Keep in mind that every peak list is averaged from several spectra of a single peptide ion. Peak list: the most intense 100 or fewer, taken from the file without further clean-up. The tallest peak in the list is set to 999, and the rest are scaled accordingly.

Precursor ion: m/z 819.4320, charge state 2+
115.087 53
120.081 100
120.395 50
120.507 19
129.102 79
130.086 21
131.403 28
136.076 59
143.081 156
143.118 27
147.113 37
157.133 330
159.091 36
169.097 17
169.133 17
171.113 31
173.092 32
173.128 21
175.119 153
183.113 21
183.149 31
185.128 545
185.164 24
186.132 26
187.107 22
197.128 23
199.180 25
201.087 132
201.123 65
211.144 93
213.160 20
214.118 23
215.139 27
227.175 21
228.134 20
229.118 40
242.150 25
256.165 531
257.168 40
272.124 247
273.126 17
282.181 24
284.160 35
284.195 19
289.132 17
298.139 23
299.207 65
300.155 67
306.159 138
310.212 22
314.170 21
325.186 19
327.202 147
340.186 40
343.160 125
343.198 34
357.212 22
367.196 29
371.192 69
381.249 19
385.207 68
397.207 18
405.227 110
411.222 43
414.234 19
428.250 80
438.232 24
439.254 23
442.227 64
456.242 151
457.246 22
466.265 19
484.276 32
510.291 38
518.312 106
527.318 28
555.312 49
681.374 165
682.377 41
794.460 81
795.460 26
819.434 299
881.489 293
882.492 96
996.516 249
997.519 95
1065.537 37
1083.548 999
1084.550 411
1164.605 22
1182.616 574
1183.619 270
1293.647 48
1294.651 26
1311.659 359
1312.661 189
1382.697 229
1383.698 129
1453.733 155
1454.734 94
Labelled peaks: 175.119 = y1, 306.159 = y2, 405.227 = y3, 518.312 = y4, 681.374 = y5, 794.460 = y6, 881.489 = y7, 996.516 = y8, 1083.548 = y9, 1182.616 = y10, 1311.659 = y11, 1382.697 = y12, 1453.733 = y13, 185.128 = b2, 256.165 = b3, 327.202 = b4, 456.242 = b5, 555.312 = b6, 289.132 = y2-17, 1065.537 = y9-18, 1164.605 = y10-18, 1293.647 = y11-18, 438.232 = b5-18, 157.133 = a2, 299.207 = a4, 428.250 = a5, 527.318 = a6, 819.434 = p^2, 115.087 = internal AA-28, 143.081 = internal AA, 169.097 = internal VS-18, 173.092 = internal AE-28, 173.128 = internal SL-28, 183.113 = internal SL-18, 185.164 = internal LV-28, 187.107 = internal VS, 201.087 = internal AE, 201.123 = internal SL, 213.160 = internal LV, 229.118 = internal EV, 272.124 = internal AAE, 300.155 = internal AEV, 371.192 = internal AAEV, 385.207 = internal LAAE, 136.076 = Y immonium, 186.132 = b2 13C, 257.168 = b3 13C, 273.126 = internal AAE 13C, 457.246 = b5 13C, 682.377 = y5 13C, 795.460 = y6 13C, 882.492 = y7 13C, 997.519 = y8 13C, 1084.550 = y9 13C, 1183.619 = y10 13C, 1294.651 = y11-18 13C, 1312.661 = y11 13C, 1383.698 = y12 13C, 1454.734 = y13 13C
Assignment: ALAAEVSDSLYLVMR
Probability correct: 99%
Modifications: none
Backbone bonds with an ion: 13 of 14
Protein's organism: Escherichia coli
Order not fixed by the main ion series: A1-L2

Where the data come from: The sample analysed here came from Escherichia coli. For these spectra the fragmentation method was HCD.